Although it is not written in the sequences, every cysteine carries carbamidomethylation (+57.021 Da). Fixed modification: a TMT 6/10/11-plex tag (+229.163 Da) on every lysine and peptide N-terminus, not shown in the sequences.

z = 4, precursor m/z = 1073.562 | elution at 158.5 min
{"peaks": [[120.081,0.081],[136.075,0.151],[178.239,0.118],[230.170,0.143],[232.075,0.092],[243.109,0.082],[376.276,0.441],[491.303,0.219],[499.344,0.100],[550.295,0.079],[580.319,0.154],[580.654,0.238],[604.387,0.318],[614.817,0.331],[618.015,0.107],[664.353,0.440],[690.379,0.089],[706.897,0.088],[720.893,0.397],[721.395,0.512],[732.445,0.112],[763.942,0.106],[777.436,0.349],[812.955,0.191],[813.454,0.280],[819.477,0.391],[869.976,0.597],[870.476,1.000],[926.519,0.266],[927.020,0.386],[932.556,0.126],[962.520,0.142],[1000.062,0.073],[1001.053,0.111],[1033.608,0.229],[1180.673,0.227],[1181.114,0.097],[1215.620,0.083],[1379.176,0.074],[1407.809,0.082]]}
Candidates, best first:
- VGLPNHDHEVLLANIFCAEAYYQNLFTLSQLDK - 0.99
Chemical formula: C190[13C]8H302N46[15N]2O56S; Theoretical neutral mass: 4290.2189 Da; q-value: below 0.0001; Protein match: Acyl-CoA dehydrogenase family member 9 (ACAD9, A0ABI7WV79); Residues: 556-588; Precursor neutral mass: 4290.219 Da; Order taken from the database: V1-L3, P4-D7, F16-A20, Y21-Q23, N24-L25
Peak assignments:
120.081	F immonium
136.075	Y immonium
230.170	intact tag
232.075	internal CA
243.109	internal QN
376.276	y1
491.303	y2
499.344	b3
550.295	b8 2+
580.319	b14 3+
580.654	b14 3+ isotope
604.387	y3
614.817	b9 2+
618.015	b15 3+
664.353	b10 2+
720.893	b11 2+
721.395	b11 2+ isotope
732.445	y4
777.436	b12 2+
812.955	b13 2+
813.454	b13 2+ isotope
819.477	y5
869.976	b14 2+
870.476	b14 2+ isotope
926.519	b15 2+
927.020	b15 2+ isotope
932.556	y6
962.520	b7
1033.608	y7
1180.673	y8
1215.620	b20 2+
1407.809	y10

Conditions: The sample was obtained from Felis catus. The sample: material: kidney medulla. Proteins were cut into peptides with trypsin. The instrument in this experiment was Orbitrap Fusion Lumos.